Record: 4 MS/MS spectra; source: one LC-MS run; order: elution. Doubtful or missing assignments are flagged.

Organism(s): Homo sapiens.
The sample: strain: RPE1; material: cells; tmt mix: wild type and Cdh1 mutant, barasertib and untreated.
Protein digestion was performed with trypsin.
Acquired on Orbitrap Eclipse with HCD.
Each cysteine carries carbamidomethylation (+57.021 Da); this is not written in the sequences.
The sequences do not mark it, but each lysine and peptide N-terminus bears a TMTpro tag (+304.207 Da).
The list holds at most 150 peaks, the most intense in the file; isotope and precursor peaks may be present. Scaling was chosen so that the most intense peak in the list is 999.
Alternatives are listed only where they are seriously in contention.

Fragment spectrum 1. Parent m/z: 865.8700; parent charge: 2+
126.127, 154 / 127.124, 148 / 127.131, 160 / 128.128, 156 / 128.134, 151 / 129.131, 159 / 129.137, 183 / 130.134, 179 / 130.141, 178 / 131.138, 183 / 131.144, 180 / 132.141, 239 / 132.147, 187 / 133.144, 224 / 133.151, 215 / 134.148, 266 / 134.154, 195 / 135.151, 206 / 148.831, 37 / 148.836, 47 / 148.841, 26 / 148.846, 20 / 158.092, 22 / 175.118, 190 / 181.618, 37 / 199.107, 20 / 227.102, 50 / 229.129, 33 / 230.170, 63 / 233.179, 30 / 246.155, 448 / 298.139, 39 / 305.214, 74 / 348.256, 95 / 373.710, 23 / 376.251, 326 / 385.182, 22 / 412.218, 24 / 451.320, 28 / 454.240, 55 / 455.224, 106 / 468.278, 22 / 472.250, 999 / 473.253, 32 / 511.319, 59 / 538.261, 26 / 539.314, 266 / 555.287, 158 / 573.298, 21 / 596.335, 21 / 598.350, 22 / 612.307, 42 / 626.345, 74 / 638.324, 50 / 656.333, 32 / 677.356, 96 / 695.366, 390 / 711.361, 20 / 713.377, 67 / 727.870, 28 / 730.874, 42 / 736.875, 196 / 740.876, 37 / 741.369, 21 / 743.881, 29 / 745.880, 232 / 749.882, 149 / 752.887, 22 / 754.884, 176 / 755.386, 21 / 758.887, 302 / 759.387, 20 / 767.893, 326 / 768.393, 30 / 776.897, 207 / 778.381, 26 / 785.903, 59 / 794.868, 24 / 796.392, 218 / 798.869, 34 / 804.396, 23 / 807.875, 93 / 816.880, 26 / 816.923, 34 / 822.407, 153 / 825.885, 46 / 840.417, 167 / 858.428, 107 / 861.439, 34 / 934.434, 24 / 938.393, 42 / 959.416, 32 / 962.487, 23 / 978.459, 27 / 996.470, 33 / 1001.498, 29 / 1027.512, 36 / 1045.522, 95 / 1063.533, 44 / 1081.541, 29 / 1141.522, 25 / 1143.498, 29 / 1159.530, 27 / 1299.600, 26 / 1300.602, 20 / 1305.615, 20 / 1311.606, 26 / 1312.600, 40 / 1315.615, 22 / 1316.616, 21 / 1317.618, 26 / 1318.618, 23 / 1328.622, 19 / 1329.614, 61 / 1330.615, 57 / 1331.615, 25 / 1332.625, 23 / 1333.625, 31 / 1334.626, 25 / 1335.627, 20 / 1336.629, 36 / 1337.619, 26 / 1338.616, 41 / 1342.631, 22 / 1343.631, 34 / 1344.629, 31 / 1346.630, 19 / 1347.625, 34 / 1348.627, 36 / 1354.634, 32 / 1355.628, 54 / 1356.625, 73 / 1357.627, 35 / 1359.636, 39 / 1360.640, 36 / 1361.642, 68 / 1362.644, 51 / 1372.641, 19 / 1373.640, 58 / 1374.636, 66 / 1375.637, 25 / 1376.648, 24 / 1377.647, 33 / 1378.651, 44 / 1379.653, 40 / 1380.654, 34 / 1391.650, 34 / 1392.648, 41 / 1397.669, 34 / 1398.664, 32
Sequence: AYSS(+79.97)PSTT(+79.97)PEAR
How sure: 95%
Molecular formula: C61[13C]7H110N16[15N]2O30P2
Protein match: Protein Smaug homolog 1 (SAMD4A, Q9UPU9)
Organism: Homo sapiens
Measured neutral mass: 1729.725 Da
Annotation: reporter (126.127) | reporter (127.124) | reporter (127.131) | reporter (128.128) | reporter (128.134) | reporter (129.131) | reporter (129.137) | reporter (130.134) | reporter (130.141) | reporter (131.138) | reporter (131.144) | reporter (132.141) | reporter (132.147) | reporter (133.144) | reporter (133.151) | reporter (134.148) | reporter (134.154) | reporter (135.151) | y1-NH3+ (158.092) | y1+ (175.118) | internal PE-CO (199.107) | internal PE (227.102) | y2-NH3+ (229.129) | y2+ (246.155) | internal PEA (298.139) | cleaved tag (305.214) | a1+ (348.256) | b1+ (376.251) | y4-H2O+ (454.240) | y4-NH3+ (455.224) | y4+ (472.250) | y4+ isotope (473.253) | a2+ (511.319) | b2+ (539.314) | y5-H3PO4+ (555.287) | a3+ (598.350) | b3+ (626.345) | y6-H3PO4+ (656.333) | b4-H3PO4+ (695.366) | parent-H3PO4++ (816.880) | y8-H3PO4+ (840.417) | y8+ (938.393) | b6-H2O+ (959.416)

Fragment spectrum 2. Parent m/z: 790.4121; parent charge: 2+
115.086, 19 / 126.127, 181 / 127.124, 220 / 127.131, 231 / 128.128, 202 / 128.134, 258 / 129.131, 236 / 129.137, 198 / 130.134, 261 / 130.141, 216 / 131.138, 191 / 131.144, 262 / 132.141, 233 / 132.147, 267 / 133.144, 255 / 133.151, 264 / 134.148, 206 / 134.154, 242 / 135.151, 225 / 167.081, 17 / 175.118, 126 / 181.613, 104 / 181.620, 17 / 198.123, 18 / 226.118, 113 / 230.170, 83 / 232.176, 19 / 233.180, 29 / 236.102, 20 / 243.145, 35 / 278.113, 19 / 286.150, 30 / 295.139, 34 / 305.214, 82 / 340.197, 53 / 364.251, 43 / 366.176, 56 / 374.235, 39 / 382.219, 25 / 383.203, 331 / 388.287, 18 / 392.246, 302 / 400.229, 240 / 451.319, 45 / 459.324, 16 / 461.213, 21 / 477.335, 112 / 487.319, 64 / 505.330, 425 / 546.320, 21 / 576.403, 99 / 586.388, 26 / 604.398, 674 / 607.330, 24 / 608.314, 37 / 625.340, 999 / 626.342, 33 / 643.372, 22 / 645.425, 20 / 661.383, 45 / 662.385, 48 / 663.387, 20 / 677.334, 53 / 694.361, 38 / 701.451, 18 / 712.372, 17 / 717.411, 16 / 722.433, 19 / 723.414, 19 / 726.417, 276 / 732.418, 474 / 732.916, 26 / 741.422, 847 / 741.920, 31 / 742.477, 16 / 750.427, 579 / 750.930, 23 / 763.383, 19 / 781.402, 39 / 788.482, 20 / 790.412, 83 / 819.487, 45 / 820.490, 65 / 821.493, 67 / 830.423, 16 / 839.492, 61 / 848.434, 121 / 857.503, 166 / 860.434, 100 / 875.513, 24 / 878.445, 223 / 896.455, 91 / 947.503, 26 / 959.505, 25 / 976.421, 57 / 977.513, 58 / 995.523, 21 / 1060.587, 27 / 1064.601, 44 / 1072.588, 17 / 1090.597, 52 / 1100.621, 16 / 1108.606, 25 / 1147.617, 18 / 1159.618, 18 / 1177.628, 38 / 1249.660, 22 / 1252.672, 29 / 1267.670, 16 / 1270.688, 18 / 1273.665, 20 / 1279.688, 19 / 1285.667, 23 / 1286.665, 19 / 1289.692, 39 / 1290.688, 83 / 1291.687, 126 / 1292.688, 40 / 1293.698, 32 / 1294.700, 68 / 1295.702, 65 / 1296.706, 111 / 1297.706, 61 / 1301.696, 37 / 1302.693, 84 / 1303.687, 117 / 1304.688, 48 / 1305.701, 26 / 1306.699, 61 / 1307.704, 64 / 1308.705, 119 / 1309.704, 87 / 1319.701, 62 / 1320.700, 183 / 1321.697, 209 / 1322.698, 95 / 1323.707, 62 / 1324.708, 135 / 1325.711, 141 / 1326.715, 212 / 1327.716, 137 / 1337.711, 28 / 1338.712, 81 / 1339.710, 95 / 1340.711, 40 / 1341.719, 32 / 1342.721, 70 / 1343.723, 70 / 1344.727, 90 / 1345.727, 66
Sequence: SIVPSS(+79.97)PQPQR
How sure: 99%
Molecular formula: C59[13C]7H112N17[15N]2O23P
Protein match: Stromal interaction molecule 2 (STIM2, Q9P246)
Organism: Homo sapiens
Measured neutral mass: 1578.810 Da
Annotation: reporter (126.127) | reporter (127.124) | reporter (127.131) | reporter (128.128) | reporter (128.134) | reporter (129.131) | reporter (129.137) | reporter (130.134) | reporter (130.141) | reporter (131.138) | reporter (131.144) | reporter (132.141) | reporter (132.147) | reporter (133.144) | reporter (133.151) | reporter (134.148) | reporter (134.154) | reporter (135.151) | y1+ (175.118) | internal PQ-CO (198.123) | internal PQ (226.118) | y2-NH3+ (286.150) | cleaved tag (305.214) | a1+ (364.251) | y3-H2O+ (382.219) | y3-NH3+ (383.203) | b1+ (392.246) | y3+ (400.229) | a2+ (477.335) | b2-H2O+ (487.319) | b2+ (505.330) | a3+ (576.403) | b3-H2O+ (586.388) | b3+ (604.398) | y5-NH3+ (608.314) | y5+ (625.340) | y5+ isotope (626.342) | y6-H3PO4+ (694.361) | b4+ (701.451) | parent-H3PO4++ (741.422) | parent-H3PO4++ isotope (741.920) | parent-H2O++ (781.402) | b5+ (788.482) | parent++ (790.412) | b6-H3PO4+ (857.503) | y8-H3PO4+ (878.445) | y8+ (976.421) | y9-H3PO4+ (977.513) | y10-H3PO4+ (1090.597)

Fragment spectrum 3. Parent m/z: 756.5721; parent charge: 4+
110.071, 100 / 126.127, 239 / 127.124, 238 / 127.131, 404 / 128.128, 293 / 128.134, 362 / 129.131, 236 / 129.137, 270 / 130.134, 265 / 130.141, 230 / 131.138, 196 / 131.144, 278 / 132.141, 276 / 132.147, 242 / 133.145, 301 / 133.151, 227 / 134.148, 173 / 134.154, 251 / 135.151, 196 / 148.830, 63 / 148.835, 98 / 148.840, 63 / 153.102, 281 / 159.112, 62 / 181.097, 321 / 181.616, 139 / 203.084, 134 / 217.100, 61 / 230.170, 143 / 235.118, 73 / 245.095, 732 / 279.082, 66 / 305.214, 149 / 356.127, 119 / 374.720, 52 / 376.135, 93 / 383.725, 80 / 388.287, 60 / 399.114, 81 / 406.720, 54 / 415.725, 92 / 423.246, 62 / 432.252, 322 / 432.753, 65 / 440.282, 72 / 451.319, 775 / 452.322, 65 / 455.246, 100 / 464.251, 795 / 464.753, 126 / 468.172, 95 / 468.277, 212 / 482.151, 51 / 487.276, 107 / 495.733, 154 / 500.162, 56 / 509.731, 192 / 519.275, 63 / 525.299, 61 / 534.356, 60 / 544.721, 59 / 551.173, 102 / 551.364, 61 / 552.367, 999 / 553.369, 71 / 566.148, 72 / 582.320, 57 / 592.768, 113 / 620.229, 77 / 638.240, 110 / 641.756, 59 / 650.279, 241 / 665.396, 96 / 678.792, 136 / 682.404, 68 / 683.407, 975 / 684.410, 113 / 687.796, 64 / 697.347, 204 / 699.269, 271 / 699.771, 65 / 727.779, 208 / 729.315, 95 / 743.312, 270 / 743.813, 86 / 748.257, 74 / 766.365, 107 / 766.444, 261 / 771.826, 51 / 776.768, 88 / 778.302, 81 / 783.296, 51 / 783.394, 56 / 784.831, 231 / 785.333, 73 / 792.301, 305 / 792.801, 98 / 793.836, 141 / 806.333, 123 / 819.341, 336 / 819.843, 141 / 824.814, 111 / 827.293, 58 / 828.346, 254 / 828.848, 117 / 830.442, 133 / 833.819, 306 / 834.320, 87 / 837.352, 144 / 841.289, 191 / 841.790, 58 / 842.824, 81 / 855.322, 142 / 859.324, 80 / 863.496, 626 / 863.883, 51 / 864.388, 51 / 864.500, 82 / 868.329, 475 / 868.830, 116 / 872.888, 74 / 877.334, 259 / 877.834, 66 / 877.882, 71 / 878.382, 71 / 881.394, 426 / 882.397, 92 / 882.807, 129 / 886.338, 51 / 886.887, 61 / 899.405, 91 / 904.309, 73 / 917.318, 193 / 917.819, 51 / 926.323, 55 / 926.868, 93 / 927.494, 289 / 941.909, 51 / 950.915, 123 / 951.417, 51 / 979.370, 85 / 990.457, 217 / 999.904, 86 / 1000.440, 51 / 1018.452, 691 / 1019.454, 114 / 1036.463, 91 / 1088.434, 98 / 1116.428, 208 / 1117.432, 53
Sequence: YGGDS(+79.97)DHPS(+79.97)DGETSVQPM(+15.99)MTK
How sure: 99%
Molecular formula: C107[13C]14H191N27[15N]4O50P2S2
Protein match: Microprocessor complex subunit DGCR8 (DGCR8, Q8WYQ5)
Organism: Homo sapiens
Measured neutral mass: 3022.259 Da
Annotation: imm H (110.071) | reporter (126.127) | reporter (127.124) | reporter (127.131) | reporter (128.128) | reporter (128.134) | reporter (129.131) | reporter (129.137) | reporter (130.134) | reporter (130.141) | reporter (131.138) | reporter (131.144) | reporter (132.141) | reporter (132.147) | reporter (133.145) | reporter (133.151) | reporter (134.148) | reporter (134.154) | reporter (135.151) | internal PM(+15.99)-CO (217.100) | internal HP (235.118) | internal PM(+15.99) (245.095) | internal M(+15.99)M (279.082) | cleaved tag (305.214) | internal PM(+15.99)M (376.135) | y4-CH4SO++ (383.725) | y4-H2O++ (406.720) | y4++ (415.725) | y5-CH4SO++ (432.252) | y5-CH4SO++ isotope (432.753) | a1+ (440.282) | y1+ (451.319) | y1+ isotope (452.322) | y5-H2O++ (455.246) | y5++ (464.251) | y5++ isotope (464.753) | b1+ (468.277) | b7-H3PO4++ (509.731) | y6-H2O++ (519.275) | b2+ (525.299) | y2-H2O+ (534.356) | y2+ (552.367) | y2+ isotope (553.369) | internal PS(+79.97)DGE (566.148) | b3+ (582.320) | b9-H3PO4++ (641.756) | y3-H2O+ (665.396) | y3+ (683.407) | y3+ isotope (684.410) | b4+ (697.347) | b10-H3PO4++ (699.269) | b10-H3PO4++ isotope (699.771) | b11-H3PO4++ (727.779) | b10++ (748.257) | b5-H3PO4+ (766.365) | y4-CH4SO+ (766.444) | b11++ (776.768) | b12-H3PO4++ (792.301) | b12-H3PO4++ isotope (792.801) | y4+ (830.442) | b12++ (841.289) | b12++ isotope (841.790) | b13-H3PO4++ (842.824) | y5-CH4SO+ (863.496) | y5-CH4SO+ isotope (864.500) | b6-H3PO4+ (881.394) | b6-H3PO4+ isotope (882.397) | b13-H2O++ (882.807) | b14-H3PO4++ (886.338) | b14-H2O++ (926.323) | y5+ (927.494) | b6+ (979.370) | b16-H3PO4++ (999.904) | b7-H3PO4+ (1018.452) | b7-H3PO4+ isotope (1019.454) | a7+ (1088.434) | b7+ (1116.428) | b7+ isotope (1117.432)

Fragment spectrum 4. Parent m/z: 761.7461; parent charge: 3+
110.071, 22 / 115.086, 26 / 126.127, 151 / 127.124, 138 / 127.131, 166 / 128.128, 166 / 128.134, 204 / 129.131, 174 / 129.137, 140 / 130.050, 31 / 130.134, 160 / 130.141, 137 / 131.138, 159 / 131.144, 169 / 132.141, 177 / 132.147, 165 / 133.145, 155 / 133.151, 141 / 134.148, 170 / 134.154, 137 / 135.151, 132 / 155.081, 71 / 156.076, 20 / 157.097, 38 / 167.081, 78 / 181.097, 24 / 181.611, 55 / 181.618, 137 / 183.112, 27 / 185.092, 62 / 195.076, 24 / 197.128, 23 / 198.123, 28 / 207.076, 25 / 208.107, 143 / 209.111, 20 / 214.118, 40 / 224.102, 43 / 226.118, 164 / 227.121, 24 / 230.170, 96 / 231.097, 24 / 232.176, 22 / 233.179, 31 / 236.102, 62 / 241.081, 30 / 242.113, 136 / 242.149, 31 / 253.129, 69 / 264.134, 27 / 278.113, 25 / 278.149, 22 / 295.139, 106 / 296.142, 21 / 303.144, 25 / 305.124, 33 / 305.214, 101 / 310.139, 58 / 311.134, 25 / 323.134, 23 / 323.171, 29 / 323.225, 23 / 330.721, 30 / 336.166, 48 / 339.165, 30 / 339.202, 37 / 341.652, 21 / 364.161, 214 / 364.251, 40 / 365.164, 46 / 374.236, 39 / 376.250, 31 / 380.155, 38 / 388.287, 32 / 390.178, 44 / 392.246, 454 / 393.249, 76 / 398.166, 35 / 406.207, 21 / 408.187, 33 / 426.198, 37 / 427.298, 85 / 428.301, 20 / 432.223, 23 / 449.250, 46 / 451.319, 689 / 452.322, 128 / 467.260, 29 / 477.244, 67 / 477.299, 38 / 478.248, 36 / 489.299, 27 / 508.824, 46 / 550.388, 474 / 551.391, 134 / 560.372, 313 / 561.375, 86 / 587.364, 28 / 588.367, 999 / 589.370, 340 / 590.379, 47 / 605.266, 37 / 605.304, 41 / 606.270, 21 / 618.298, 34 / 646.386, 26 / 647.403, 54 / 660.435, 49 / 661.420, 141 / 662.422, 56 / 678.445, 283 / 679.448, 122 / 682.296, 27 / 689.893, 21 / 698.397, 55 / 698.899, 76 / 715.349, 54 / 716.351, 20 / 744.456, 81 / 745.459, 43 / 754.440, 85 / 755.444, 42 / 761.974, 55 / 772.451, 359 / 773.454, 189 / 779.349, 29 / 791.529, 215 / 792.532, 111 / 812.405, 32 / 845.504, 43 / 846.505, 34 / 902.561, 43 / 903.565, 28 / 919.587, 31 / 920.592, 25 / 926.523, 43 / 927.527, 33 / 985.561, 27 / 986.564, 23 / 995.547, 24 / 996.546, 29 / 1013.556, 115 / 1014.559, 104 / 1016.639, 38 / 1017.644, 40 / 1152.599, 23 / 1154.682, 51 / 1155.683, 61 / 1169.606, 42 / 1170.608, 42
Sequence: SPVPSPGSSS(+79.97)PQLQVK
How sure: 70%
Close rivals: SPVPSPGSS(+79.97)SPQLQVK [25%]
Protein match: MICAL-like protein 1 (MICALL1, Q8N3F8)
Organism: Homo sapiens
Measured neutral mass: 2282.216 Da
Annotation (first sequence): reporter (126.127) | reporter (127.124) | reporter (127.131) | reporter (128.128) | reporter (128.134) | reporter (129.131) | reporter (129.137) | reporter (130.134) | reporter (130.141) | reporter (131.138) | reporter (131.144) | reporter (132.141) | reporter (132.147) | reporter (133.145) | reporter (133.151) | reporter (134.148) | reporter (134.154) | reporter (135.151) | internal PG (155.081) | internal PS-CO (157.097) | internal PS-H2O (167.081) | internal PS (185.092) | internal PV (197.128) | internal PQ-CO (198.123) | internal SPG-H2O (224.102) | internal PQ (226.118) | internal PQ isotope (227.121) | internal SPG (242.113) | internal QL (242.149) | cleaved tag (305.214) | internal PSPG (339.165) | internal PQL (339.202) | a1+ (364.251) | b1+ (392.246) | b1+ isotope (393.249) | internal PSPGS (426.198) | y1+ (451.319) | y1+ isotope (452.322) | internal PQLQ (467.260) | b2+ (489.299) | y6++ (508.824) | y2+ (550.388) | y2+ isotope (551.391) | a3+ (560.372) | a3+ isotope (561.375) | b3+ (588.367) | b3+ isotope (589.370) | y3-H2O+ (660.435) | y3-NH3+ (661.420) | y3-NH3+ isotope (662.422) | y3+ (678.445) | y3+ isotope (679.448) | a5+ (744.456) | a5+ isotope (745.459) | b5-H2O+ (754.440) | b5-H2O+ isotope (755.444) | b5+ (772.451) | b5+ isotope (773.454) | y4+ (791.529) | y4+ isotope (792.532) | y5-NH3+ (902.561) | y5-NH3+ isotope (903.565) | y5+ (919.587) | y5+ isotope (920.592) | b7+ (926.523) | b7+ isotope (927.527) | a8+ (985.561) | a8+ isotope (986.564) | b8-H2O+ (995.547) | b8-H2O+ isotope (996.546) | b8+ (1013.556) | b8+ isotope (1014.559) | y6+ (1016.639) | y6+ isotope (1017.644) | b10-H3PO4+ (1169.606) | b10-H3PO4+ isotope (1170.608)